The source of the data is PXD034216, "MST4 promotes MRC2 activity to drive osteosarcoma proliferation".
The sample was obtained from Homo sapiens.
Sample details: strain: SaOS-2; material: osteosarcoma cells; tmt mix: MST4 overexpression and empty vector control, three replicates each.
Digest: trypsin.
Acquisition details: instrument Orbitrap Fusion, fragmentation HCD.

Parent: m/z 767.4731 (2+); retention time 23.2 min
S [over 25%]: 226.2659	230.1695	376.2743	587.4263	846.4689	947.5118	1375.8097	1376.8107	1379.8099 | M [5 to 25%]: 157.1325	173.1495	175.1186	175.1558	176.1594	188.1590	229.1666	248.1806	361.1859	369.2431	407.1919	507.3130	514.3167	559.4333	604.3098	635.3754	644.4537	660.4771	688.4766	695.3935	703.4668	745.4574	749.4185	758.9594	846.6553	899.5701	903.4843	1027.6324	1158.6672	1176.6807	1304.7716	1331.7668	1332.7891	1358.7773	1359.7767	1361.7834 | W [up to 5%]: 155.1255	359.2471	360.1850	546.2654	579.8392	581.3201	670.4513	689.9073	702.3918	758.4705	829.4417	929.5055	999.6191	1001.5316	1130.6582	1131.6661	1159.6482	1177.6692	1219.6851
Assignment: [+229.1629]-K[+229.1629]TPNQMK[+229.1629], probability 0.99
Calculated mass: 1532.9317 Da; Cleavages seen: 6 of 6; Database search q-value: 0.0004; Taxon: Homo sapiens
Fragment assignments: 230.1695 intact tag; 846.4689 y5; 587.4263 b1; 947.5118 y6; 376.2743 y1; 688.4766 b2; 559.4333 a1; 1158.6672 b6; 758.9594 prec-NH3++; 1027.6324 b5; 507.3130 y2; 660.4771 a2; 635.3754 y3; 514.3167 b5++; 749.4185 y4; 899.5701 b4; 829.4417 y5-NH3; 579.8392 b6++; 758.4705 prec-H2O++; 929.5055 y6-H2O; 359.2471 y1-NH3